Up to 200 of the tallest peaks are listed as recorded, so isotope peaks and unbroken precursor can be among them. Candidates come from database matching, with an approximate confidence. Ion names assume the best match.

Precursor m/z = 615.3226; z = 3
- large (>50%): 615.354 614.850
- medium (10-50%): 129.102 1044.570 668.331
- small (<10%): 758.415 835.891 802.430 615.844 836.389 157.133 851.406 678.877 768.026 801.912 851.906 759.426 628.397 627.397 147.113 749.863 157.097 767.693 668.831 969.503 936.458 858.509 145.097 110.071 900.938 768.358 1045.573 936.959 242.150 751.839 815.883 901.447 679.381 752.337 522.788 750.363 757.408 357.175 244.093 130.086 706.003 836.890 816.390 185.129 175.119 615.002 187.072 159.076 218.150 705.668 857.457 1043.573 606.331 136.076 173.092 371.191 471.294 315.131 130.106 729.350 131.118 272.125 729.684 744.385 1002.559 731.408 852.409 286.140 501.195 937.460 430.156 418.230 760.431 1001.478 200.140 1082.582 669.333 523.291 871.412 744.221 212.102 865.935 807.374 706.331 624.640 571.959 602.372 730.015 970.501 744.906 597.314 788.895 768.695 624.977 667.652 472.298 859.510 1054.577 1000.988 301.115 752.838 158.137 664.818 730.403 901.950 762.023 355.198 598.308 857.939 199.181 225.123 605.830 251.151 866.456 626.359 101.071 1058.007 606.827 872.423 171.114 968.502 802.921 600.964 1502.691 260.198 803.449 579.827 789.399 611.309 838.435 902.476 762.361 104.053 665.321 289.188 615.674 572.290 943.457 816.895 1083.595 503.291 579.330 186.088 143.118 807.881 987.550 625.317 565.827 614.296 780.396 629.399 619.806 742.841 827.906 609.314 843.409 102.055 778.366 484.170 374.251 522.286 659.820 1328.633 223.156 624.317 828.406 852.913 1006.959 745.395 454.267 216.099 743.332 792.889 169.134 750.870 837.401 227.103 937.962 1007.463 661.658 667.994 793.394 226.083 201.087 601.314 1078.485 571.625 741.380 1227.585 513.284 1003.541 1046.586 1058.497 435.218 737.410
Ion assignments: 175.119 y1 +R, 374.251 y3 +AK, 503.291 y4 +E, 602.372 y5 +V, 731.408 y6 +E, 802.430 y7 +A, 1002.559 y9 +TV, 565.827 y10++ +K, 678.877 y12++ +PE, 744.385 y13++ +M, 801.912 y14++ +D, 865.935 y15++ +Q, 242.150 b2 +LQ, 357.175 b3 +D, 943.457 b8, 225.123 b2-NH3, 609.314 precursor-H2O+++, 101.071 imm(Q), 102.055 imm(E), 104.053 imm(M), 679.381 y12++ isotope
Best match: LQDMPEKTVAEVEAKR 0.90
Modifications: none | Formula: C78H134N22O27S | Bonds covered: 13 of 15 | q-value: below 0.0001 | Protein: Serine/threonine protein kinase (Amuc_0589, B2UPE9) | Species: Akkermansia muciniphila | Precursor neutral mass: 1842.946 Da | Order not fixed by the main ion series: P5-E6, A14-K15

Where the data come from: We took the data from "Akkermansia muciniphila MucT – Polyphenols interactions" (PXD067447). The sample comes from Akkermansia muciniphila ATCC BAA-835. Conditions of this sample: strain: MucT (ATCC BAA-835); material: cells; medium: basal medium; treatment: vehicle control; time: 12 h. Protease: trypsin. The instrument was Orbitrap Exploris 480, and the fragmentation method was HCD.